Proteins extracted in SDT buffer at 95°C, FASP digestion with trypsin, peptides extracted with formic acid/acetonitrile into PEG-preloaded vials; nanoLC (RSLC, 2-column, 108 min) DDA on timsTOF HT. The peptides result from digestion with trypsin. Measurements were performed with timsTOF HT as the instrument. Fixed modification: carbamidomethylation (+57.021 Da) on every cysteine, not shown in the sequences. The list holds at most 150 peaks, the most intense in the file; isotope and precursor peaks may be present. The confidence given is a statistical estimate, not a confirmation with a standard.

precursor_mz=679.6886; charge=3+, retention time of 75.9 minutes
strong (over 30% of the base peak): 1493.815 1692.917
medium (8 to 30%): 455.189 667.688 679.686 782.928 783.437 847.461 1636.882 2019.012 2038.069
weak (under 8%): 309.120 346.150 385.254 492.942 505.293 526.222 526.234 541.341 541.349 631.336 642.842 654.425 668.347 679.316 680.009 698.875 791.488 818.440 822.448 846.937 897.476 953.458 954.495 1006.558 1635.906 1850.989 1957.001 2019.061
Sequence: EGGTGAAPLEFTDHIGVPLR
Chance of being right: 99%
Mods: none; Precursor mass error: +5.5 ppm; Precursor neutral mass: 2036.044 Da; Residues whose order the peaks leave open: L9-D13, G16-V17, P18-R20
Labelled peaks:
y13: 1493.815
y16: 1692.917
y14++: 782.928
b6-H2O: 455.189
precursor+++: 679.686
y15: 1635.906
y18: 1850.989
b7-H2O: 526.222
y5: 541.349
y15++: 818.440
y17++: 897.476
y7: 791.488
y3: 385.254
y6: 654.425
y19++: 954.495
y12++: 698.875